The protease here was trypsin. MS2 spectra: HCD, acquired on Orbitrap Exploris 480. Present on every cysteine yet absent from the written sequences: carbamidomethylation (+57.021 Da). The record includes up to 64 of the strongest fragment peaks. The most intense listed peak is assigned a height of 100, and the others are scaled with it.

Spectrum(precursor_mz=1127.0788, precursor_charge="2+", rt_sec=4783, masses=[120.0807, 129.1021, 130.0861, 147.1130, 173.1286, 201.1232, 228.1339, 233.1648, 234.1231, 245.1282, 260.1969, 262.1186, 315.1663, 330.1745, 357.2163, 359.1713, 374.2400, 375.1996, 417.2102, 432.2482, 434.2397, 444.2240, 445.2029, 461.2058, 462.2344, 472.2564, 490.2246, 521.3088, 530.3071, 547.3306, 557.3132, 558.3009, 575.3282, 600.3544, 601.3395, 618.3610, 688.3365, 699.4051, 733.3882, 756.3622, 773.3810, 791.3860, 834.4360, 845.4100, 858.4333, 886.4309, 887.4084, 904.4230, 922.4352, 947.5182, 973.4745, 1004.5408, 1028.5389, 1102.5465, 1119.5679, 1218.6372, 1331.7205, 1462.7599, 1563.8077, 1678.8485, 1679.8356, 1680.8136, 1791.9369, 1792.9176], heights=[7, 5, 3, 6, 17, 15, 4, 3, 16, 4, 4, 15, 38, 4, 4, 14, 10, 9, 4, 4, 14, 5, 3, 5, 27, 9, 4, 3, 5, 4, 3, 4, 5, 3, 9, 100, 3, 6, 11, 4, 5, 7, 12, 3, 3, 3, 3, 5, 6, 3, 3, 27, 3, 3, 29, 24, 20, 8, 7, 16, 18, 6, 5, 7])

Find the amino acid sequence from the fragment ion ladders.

Precursor: m/z 1127.0788; charge: 2+; neutral mass: 2252.143 Da.

The y ions, taken from the C-terminus, build up from water plus a proton (19.018):
y1 147.1130: +128.0952 = K
y2 260.1969: +113.0839 = L/I
y3 374.2400: +114.0431 = N
y4 521.3088: +147.0688 = F
y5 618.3610: +97.0522 = P
y6 733.3882: +115.0272 = D
y7 834.4360: +101.0478 = T
y8 947.5182: +113.0822 = L/I
y9 1004.5408: +57.0226 = G
y10 1119.5679: +115.0271 = D
y11 1218.6372: +99.0693 = V
y12 1331.7205: +113.0833 = L/I
y13 1462.7599: +131.0394 = M
y14 1563.8077: +101.0478 = T
y15 1678.8485: +115.0408 = D
Going from the last y ion to the whole peptide (MH+): 574.30 = a stretch that the mass alone does not identify

The b series is read from the N-terminus and starts from a proton (1.007):
b2 201.1232: +200.1159 = maybe L/I + S, or T + V; order not shown
b3 315.1663: +114.0431 = N
b4 462.2344: +147.0681 = F
b(n) 791.3860: +329.1516 = a stretch that the mass alone does not identify
b(n) 922.4352: +131.0492 = M

b 462.2344 plus y 1678.8485 differs from the neutral mass plus two protons by 113.07 = L/I

Result: [200.1159 Da]NFLDTMLVDGLTDPFNLK, incomplete where a mass is shown. L = Leu or Ile.

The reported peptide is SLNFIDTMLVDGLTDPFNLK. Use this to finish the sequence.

SL weighs 200.116, for the gap of 200.1159.
The whole peptide comes to 2252.140 Da, against 2252.143 measured.

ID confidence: 0.99
Peak annotations: 147.11 (y1), 260.20 (y2), 374.24 (y3), 521.31 (y4), 618.36 (y5), 733.39 (y6), 834.44 (y7), 947.52 (y8), 1004.54 (y9), 1119.57 (y10), 1218.64 (y11), 1331.72 (y12), 1462.76 (y13), 1563.81 (y14), 1678.85 (y15), 201.12 (b2), 315.17 (b3), 462.23 (b4), 791.39 (b7), 922.44 (b8), 129.10 (y1-H2O), 130.09 (y1-NH3), 357.22 (y3-NH3), 601.34 (y5-NH3), 1102.55 (y10-NH3), 444.22 (b4-H2O), 557.31 (b5-H2O), 773.38 (b7-H2O), 904.42 (b8-H2O), 173.13 (a2), 434.24 (a4), 228.13 (internal LN), 234.12 (internal NF-CO), 245.13 (internal PF), 262.12 (internal NF), 359.17 (internal PFN), 375.20 (internal LNF), 461.21 (internal IDTM), 472.26 (internal PFNL), 120.08 (immonium F)